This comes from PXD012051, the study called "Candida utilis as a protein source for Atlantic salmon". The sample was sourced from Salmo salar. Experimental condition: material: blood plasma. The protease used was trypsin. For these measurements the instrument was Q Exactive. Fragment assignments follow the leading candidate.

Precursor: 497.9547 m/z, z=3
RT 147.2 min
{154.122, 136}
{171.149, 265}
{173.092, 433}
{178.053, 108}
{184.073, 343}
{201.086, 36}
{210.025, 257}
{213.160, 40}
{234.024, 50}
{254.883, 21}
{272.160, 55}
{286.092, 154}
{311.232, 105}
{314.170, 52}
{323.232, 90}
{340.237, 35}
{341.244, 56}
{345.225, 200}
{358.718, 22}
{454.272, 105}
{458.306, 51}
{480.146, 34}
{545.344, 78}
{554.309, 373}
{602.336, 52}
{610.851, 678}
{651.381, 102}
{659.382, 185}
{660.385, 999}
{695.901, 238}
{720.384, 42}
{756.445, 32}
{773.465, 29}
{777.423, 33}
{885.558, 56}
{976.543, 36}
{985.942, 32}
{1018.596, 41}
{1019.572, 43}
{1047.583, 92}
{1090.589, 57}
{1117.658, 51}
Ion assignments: y3 +GLR at 345.225, y4 +L at 458.306, y5 +S at 545.344, y6 +N at 659.382, y8 +LL at 885.558, y10++ +AE[+21.9819] at 554.309, y11++ +L at 610.851, y12++ +V at 660.385, y13++ +A at 695.901, b2 +TA at 173.092, b3 +V at 272.160, b7 at 720.384, y10-NH3 at 1090.589, y11-NH3++ at 602.336, y12-H2O++ at 651.381, int(VL) at 213.160
Hits:
  TAVLAELLNSLGLR and a sodium ion in place of a proton (+21.982 Da), position not fixed by the fragments [90%]
Protein match: Angiotensinogen (ANGT, B5X4A7)